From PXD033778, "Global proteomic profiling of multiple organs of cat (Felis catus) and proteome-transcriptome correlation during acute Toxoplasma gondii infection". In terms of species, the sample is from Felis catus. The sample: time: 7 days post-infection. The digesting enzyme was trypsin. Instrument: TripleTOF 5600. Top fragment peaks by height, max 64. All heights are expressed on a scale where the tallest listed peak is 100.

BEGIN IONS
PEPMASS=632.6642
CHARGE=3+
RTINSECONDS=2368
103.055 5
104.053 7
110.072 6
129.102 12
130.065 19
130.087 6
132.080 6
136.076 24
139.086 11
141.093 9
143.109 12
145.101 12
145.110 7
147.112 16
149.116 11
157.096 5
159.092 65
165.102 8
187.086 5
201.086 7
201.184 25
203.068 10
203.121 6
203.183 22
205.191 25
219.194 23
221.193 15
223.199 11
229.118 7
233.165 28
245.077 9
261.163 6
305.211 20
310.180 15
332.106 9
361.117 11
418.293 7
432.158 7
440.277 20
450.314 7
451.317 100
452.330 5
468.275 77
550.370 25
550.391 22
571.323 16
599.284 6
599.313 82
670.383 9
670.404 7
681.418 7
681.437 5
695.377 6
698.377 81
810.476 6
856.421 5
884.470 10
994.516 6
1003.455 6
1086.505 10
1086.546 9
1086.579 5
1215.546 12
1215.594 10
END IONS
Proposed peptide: (+304.21)-YMVWSDEMVK(+304.21), probability 99%
PTMs: an iTRAQ 8-plex tag on the N-terminus and an iTRAQ 8-plex tag on K10 | Elemental formula: C72[13C]14H134N18[15N]2O23S2 | Intensity explained: 57% | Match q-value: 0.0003 | Protein match: GDP-fucose protein O-fucosyltransferase 1 (POFUT1, A0ABI7ZKI8) | Residues: 214-223 | Neutral mass: 1894.971 Da
Ions assigned: 104.053 imm M, 136.076 imm Y, 159.092 imm W, 203.068 internal SD, 245.077 internal DE, 305.211 tag ion, 332.106 internal SDE, 440.277 a1+, 451.317 y1+, 468.275 b1+, 550.391 y2+, 571.323 a2+, 599.313 b2+, 670.383 a3+, 681.418 y3+, 698.377 b3+, 810.476 y4+, 884.470 b4+, 994.516 y6-H2O+, 1086.505 b6+, 1215.546 b7+